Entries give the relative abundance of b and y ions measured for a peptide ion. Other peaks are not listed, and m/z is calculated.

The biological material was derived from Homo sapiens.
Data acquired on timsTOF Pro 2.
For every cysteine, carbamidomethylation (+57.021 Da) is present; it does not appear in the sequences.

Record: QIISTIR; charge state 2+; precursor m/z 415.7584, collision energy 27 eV
288.20 116 y2
389.25 261 y3
442.27 58 b4
476.28 999 y4
589.37 749 y5
702.45 151 y6

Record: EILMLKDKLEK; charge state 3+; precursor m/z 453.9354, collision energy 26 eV
276.16 161 y2
380.73 177 y6++
437.27 725 y7++
502.79 951 y8++
517.33 999 y4
559.34 725 y9++
760.46 548 y6
873.54 161 y7

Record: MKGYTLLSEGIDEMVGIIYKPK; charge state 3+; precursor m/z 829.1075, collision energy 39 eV
244.17 322 y2
260.14 251 b2
372.26 64 y3
459.29 64 y8++
480.23 129 b4
524.81 206 y9++
535.32 329 y4
581.28 168 b5
589.34 148 y10++
597.32 135 b11++
646.85 129 y11++
648.41 367 y5
654.83 161 b12++
694.36 148 b6
719.35 271 b13++
731.90 213 y13++
761.49 393 y6
784.87 348 b14++
796.42 155 y14++
807.44 264 b7
818.51 728 y7
834.40 309 b15++
839.94 64 y15++
894.48 245 b8
917.58 284 y8
919.46 206 b17++
953.02 155 y17++
1003.55 999 y18++
1023.52 483 b9
1048.62 64 y9
1080.54 174 b10
1113.59 599 y20++
1121.58 71 b20++
1177.64 284 y21++
1177.66 174 y10
1193.62 226 b11
1292.69 71 y11
1308.65 232 b12
1437.69 142 b13
1568.73 64 b14
1591.84 142 y14

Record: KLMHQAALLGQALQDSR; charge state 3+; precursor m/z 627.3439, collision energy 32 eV
262.15 341 y2
355.19 225 b6++
373.23 83 b3
377.18 475 y3
390.71 624 b7++
409.21 225 y7++
447.25 841 b8++
503.80 350 b9++
505.24 524 y4
510.29 341 b4
532.31 391 b10++
596.34 266 b11++
618.32 699 y5
631.86 225 b12++
638.34 166 b5
689.36 566 y6
709.38 191 b6
752.43 200 b14++
754.40 425 y14++
780.42 433 b7
817.42 283 y7
874.44 999 y8
876.46 250 y16++
893.50 716 b8
987.52 291 y9
1006.59 291 b9
1063.61 558 b10
1100.61 83 y10
1171.64 183 y11
1262.70 241 b12

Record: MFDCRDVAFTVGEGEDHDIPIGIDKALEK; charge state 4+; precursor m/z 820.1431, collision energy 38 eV
276.16 329 y2
389.24 557 y3
394.14 303 b3
413.15 961 b6++
437.26 759 y8++
460.28 266 y4
462.69 190 b7++
498.21 619 b8++
542.32 493 y10++
554.17 480 b4
571.74 139 b9++
588.37 658 y5
598.87 557 y11++
622.27 619 b10++
700.31 266 b12++
703.40 139 y6
710.27 493 b5
724.91 557 y13++
782.42 253 y14++
816.48 278 y7
825.30 278 b6
873.50 455 y8
875.45 607 y16++
924.37 291 b7
939.98 582 y17++
968.49 999 y18++
983.91 784 b17++
986.59 759 y9
995.41 531 b8
1018.02 544 y19++
1041.42 367 b18++
1068.54 607 y20++
1083.64 126 y10
1097.96 164 b19++
1142.08 632 y21++
1142.48 708 b9
1177.60 139 y22++
1196.72 278 y11
1203.03 392 b21++
1231.54 746 b22++
1243.52 835 b10
1311.75 266 y12

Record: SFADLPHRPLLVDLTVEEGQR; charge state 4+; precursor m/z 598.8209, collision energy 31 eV
306.14 507 b3
489.24 650 y4
618.28 777 y5
731.40 714 b13++
768.37 159 b7
787.94 999 b14++
818.40 159 y7

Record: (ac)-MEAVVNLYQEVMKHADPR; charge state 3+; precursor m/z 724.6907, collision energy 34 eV
272.17 999 y2
303.10 999 b2
374.14 751 b3
387.20 243 y3
427.72 223 y7++
458.24 104 y4
473.21 704 b4
572.27 248 b5
595.29 305 y5
605.80 445 y10++
687.34 362 y11++
723.39 186 y6
799.40 347 b7
800.90 140 y13++
850.43 383 y14++
854.43 52 y7
899.97 228 y15++
935.49 129 y16++
950.95 104 b16++
953.50 181 y8
1000.01 124 y17++
1082.54 57 y9
1210.60 104 y10

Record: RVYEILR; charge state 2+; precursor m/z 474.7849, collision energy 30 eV
256.18 794 b2
401.29 653 y3
419.24 141 b3
530.33 154 y4
548.28 999 b4
661.37 615 b5
693.39 858 y5
774.45 141 b6
792.46 141 y6